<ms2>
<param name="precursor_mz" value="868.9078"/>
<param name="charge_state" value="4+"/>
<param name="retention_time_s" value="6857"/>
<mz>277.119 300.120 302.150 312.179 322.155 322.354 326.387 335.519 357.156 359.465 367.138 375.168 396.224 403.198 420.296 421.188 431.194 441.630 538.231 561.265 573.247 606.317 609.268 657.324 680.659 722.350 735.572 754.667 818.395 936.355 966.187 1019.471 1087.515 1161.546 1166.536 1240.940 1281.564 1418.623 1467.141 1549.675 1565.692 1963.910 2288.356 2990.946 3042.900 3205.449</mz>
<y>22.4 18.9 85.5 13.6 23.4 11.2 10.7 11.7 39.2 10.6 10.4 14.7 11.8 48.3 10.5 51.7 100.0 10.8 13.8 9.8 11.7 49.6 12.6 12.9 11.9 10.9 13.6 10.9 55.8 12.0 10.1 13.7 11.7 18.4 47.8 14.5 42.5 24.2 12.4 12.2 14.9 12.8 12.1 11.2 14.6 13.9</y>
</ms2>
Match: STWYALPGFEPDSPFLVFHDFSNPDFFHR
Conf.: 0.90
Lower-ranked matches: none found
PTMs: none | Chemical formula: C168H218N38O44 | Calculated mass: 3471.5989 Da | Precursor error: +0.9 ppm
Fragment assignments: y2 (312.179), y4 (606.317), y6 (818.395), y8 (1019.471), y9 (1166.536), y10 (1281.564), y11 (1418.623), y12 (1565.692), b3 (375.168), b4 (538.231), b5 (609.268), b6 (722.350), b3-H2O (357.156), b19-H2O++ (1087.515), int. PDS (300.120), int. PGF (302.150), int. WYA (421.188), int. PGFE (431.194), int. PDSPFL (657.324)

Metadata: For digestion, trypsin was used. Spectrometer: Q Exactive.